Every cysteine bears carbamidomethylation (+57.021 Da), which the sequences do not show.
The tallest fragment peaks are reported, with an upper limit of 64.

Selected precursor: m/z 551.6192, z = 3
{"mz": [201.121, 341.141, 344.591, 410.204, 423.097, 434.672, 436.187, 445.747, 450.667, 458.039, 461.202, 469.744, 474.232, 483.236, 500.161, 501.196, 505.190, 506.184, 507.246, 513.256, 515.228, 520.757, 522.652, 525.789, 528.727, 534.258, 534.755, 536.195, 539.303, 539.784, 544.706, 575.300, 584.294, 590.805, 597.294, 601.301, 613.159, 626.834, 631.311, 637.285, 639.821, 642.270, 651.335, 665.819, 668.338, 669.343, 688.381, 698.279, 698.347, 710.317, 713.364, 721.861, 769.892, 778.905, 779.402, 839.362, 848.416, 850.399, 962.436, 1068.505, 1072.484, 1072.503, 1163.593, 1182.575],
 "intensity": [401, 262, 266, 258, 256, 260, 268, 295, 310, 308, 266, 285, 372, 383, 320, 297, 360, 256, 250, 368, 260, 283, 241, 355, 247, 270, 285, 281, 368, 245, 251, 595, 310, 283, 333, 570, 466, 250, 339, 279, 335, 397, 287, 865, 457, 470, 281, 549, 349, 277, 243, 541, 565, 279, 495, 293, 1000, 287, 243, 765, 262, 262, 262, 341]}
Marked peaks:
- 474.232: b8-H2O(2+)
- 483.236: b8(2+)
- 539.784: b9(2+)
- 575.300: y5
- 631.311: b11-NH3(2+)
- 639.821: b11(2+)
- 688.381: y6
- 713.364: y12-NH3(2+)
- 721.861: y12(2+)
- 769.892: y13-NH3(2+)
- 848.416: y7
- 1072.503: y9
- 1182.575: y10-H2O
Sequence: PLLEKSHCIAEVEK, probability 85%; else anything else, probability 15%
Modified residues: only the fixed ones
Formula: C72H121N19O23S
Intensity explained: 24%
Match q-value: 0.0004
Order not shown by the fragments: P1-L2, L3-K5, S6-H7, A10-E11, V12-K14

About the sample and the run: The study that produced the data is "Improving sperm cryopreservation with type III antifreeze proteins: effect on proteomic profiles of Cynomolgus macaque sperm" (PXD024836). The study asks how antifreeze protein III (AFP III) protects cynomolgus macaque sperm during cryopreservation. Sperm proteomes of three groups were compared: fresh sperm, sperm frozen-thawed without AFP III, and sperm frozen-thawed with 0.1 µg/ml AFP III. Experimental condition: organism: Macaca fascicularis; material: sperm. The digesting enzyme was trypsin. Instrument for these spectra: timsTOF Pro.